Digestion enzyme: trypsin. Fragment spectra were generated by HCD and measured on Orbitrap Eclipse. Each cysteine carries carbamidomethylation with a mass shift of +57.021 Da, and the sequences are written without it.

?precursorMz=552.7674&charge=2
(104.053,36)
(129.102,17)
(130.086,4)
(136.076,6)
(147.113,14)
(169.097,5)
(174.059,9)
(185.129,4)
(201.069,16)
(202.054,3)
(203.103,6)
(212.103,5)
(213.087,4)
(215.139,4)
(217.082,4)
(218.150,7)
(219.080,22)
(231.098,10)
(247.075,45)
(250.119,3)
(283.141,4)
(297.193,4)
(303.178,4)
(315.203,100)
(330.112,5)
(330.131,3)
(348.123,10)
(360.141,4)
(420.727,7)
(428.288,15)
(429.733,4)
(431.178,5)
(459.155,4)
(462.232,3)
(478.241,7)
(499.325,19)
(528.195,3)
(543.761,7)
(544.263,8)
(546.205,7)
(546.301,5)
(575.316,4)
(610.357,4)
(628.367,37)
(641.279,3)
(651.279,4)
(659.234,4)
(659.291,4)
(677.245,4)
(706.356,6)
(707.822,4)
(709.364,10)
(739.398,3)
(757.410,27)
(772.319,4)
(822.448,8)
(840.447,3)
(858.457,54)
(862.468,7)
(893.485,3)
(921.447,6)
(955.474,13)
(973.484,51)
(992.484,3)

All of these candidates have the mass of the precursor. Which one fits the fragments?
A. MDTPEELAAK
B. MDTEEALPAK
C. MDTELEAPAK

Answer: B

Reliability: very strong
Explained peaks: y1 +K (147.11); y2 +A (218.15); y3 +P (315.20); y4 +L (428.29); y5 +A (499.33); y6 +E (628.37); y7 +E (757.41); y8 +T (858.46); y8++ (429.73); y9 +D (973.48); b2 +MD (247.08); b3 +T (348.12); b6 +EEA (677.25); y1-H2O (129.10); y1-NH3 (130.09); y3-H2O (297.19); y6-H2O (610.36); y7-H2O (739.40); y8-H2O (840.45); y8-H2O++ (420.73); y9-H2O (955.47); y9-H2O++ (478.24); b3-H2O (330.11); b4-H2O (459.16); b6-H2O (659.23); b7-H2O (772.32); a2 (219.08); precursor-H2O++ (543.76); int(PA) (169.10); int(TE-CO) (203.10); int(TE-H2O) (213.09); int(DT) (217.08); int(TE) (231.10); int(EEA) (330.13); int(TEE) (360.14); int(TEEA) (431.18); imm(M) (104.05); precursor-H2O++ iso1 (544.26)
Probable co-eluting peptide: IASQMITEGR, charge 2, m/z 553.29; its peaks: b2 (185.13); y4 (462.23); y5 (575.32); y6 (706.36); y8 (921.45); y9 (992.48)